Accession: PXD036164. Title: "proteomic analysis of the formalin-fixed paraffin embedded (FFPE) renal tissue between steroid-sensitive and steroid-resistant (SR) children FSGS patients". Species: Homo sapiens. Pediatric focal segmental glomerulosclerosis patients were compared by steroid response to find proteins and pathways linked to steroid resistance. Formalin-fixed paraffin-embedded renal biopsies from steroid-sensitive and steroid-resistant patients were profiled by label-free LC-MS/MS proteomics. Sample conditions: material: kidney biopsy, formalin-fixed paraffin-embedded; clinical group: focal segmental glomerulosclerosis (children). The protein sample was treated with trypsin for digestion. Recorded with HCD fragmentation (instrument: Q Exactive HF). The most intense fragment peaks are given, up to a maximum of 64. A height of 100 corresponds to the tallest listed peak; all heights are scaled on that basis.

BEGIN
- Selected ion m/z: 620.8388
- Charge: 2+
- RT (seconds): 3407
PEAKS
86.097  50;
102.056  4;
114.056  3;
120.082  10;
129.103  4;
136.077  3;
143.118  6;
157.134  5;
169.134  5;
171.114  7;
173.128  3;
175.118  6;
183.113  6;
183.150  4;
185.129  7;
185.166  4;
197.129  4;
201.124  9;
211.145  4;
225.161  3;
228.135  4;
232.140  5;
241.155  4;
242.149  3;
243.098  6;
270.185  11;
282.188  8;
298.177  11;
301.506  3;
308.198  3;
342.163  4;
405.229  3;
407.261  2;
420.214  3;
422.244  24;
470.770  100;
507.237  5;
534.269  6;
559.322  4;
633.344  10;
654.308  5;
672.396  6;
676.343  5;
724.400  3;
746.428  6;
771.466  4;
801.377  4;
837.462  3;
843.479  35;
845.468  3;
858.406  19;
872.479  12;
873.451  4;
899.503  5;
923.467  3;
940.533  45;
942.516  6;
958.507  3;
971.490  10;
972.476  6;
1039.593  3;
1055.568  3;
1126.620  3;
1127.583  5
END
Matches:
#1 LGVLGFFSTGDK: 99%
Modified residues: none; Chemical formula: C58H89N13O17; Monoisotopic mass: 1239.6499 Da; Error: +10.6 ppm; Backbone bonds with an ion: 8 of 11; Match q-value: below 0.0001; Protein: Cocaine esterase (CES2, O00748); Location: 179-190; Species: Homo sapiens; Observed mass: 1239.663 Da
Fragment assignments:
86.097,imm. L/I
120.082,imm. F
129.103,y(1)-18
143.118,a(2)
171.114,b(2)
270.185,b(3)
420.214,y(4)
507.237,y(5)
654.308,y(6)
801.377,y(7)
858.406,y(8)
971.490,y(9)
1127.583,y(11)
Looks chimeric with: LSVPPLVEVMR (2+, m/z 620.37): y(1) 175.118, b(2) 201.124, y(3) 405.229, y(5) 633.344, y(6) 746.428, y(7) 843.479, y(8) 940.533